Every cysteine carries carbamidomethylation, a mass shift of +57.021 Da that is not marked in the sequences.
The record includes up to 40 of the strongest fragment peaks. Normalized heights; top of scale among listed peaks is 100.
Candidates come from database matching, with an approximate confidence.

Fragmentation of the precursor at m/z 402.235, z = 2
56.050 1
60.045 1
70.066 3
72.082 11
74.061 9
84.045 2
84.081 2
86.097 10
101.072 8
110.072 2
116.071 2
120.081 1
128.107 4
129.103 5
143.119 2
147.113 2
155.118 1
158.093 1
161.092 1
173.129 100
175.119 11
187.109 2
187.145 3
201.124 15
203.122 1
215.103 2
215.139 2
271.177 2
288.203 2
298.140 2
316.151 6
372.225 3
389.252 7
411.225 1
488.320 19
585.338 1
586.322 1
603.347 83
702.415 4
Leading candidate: TVDVTIR (99%)
Modifications: none | Monoisotopic mass: 802.4549 Da | Bonds covered: 6 of 6 | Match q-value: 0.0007 | Protein's organism: Enterobacter cloacae | Precursor neutral mass: 802.455 Da | Stretches of unproven order: none
Fragment ions: 175.12 (y1+) | 288.20 (y2+) | 389.25 (y3+) | 488.32 (y4+) | 603.35 (y5+) | 702.42 (y6+) | 201.12 (b2+) | 316.15 (b3+) | 158.09 (y1-NH3+) | 271.18 (y2-NH3+) | 372.23 (y3-NH3+) | 585.34 (y5-H2O+) | 586.32 (y5-NH3+) | 298.14 (b3-H2O+) | 74.06 (a1+) | 173.13 (a2+) | 187.11 (int VD-CO) | 187.15 (int TI-CO) | 215.10 (int VD) | 215.14 (int TI) | 72.08 (imm(V)) | 86.10 (imm(L/I))

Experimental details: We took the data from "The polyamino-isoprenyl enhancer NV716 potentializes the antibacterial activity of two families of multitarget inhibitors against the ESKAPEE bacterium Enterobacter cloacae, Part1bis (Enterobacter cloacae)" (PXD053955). This one is from Enterobacter cloacae. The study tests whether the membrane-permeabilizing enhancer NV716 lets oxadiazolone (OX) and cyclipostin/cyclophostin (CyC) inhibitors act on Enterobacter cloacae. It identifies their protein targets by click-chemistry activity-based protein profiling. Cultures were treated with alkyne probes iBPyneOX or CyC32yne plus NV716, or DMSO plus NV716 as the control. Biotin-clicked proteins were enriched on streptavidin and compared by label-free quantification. Recorded for this sample: strain: ATCC 23355; material: cell lysate; extract: streptavidin enrichment of click-labelled proteins. The digestion used trypsin. Instrument = Q Exactive Plus. Fragment m/z values are singly charged equivalents where a charge could be assigned, and as recorded otherwise.